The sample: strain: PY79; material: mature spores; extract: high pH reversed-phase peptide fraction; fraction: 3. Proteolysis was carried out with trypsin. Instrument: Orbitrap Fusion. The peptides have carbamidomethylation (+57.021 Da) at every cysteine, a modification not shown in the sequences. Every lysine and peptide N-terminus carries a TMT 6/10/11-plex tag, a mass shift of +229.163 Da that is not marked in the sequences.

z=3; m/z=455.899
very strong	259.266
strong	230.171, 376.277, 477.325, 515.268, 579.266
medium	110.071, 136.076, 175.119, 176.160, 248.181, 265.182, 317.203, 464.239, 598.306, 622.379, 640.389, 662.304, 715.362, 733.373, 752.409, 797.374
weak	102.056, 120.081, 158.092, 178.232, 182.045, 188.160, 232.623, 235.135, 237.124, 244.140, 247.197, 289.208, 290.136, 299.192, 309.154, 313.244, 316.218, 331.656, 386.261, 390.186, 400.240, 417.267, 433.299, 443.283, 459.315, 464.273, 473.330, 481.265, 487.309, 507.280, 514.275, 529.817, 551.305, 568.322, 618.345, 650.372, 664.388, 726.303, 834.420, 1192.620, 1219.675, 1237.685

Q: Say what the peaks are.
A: y1 = 376.277, y2 = 477.325, y3 = 640.389, b1 = 317.203, b2 = 464.239, b3 = 579.266, b4 = 726.303, y2-H2O = 459.315, y3-H2O = 622.379, b2-CH4SO = 400.240, b3-CH4SO = 515.268, b4-CH4SO = 662.304, a1 = 289.208, imm Y = 136.076, cleaved tag = 230.171

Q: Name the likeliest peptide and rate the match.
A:
1) SM[Oxidation]DM[Oxidation]YTK: 0.99